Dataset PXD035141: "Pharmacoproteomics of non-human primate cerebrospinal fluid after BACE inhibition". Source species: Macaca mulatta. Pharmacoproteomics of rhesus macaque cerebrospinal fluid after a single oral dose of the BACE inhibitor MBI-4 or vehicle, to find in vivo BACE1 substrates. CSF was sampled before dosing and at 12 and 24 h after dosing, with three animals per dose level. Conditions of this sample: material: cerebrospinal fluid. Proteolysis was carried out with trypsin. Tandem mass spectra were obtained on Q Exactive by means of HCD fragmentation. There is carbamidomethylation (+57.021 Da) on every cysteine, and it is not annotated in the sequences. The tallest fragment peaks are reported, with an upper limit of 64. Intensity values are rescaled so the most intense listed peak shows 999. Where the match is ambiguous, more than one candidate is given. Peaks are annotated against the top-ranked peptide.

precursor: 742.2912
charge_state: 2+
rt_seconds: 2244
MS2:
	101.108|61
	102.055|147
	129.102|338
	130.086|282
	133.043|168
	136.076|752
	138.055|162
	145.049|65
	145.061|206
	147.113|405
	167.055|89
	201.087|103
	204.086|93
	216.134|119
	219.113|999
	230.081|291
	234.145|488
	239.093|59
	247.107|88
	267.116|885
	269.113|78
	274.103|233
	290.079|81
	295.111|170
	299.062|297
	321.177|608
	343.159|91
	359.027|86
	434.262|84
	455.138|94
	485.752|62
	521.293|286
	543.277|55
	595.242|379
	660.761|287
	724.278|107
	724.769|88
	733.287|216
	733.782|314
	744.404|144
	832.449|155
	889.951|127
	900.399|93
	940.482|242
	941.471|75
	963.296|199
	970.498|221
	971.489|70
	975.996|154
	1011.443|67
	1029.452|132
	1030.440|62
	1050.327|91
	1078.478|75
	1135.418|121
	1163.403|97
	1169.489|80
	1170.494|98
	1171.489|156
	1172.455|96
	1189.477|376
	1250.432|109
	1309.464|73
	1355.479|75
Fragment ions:
267.116,a2
136.076,immonium Y
321.177,y3
234.145,y2
147.113,y1
595.242,y10++
1189.477,y10
129.102,y1-H2O
733.782,precursor-NH3++
660.761,y11++
521.293,y5
130.086,y1-NH3
733.287,precursor-H2O++
963.296,b7
295.111,b2
133.043,immonium C(cam)
1029.452,y9
1135.418,a9
216.134,y2-H2O
1250.432,b10
1163.403,b9
1172.455,y10-NH3
455.138,b3
1050.327,b8
434.262,y4
1011.443,y9-H2O
101.108,immonium K
Sequence: YMCENQDSISSK with a sodium ion in place of a proton (+21.982 Da); the site is not settled
Chance of being right: 90%
Neutral mass: 1482.568 Da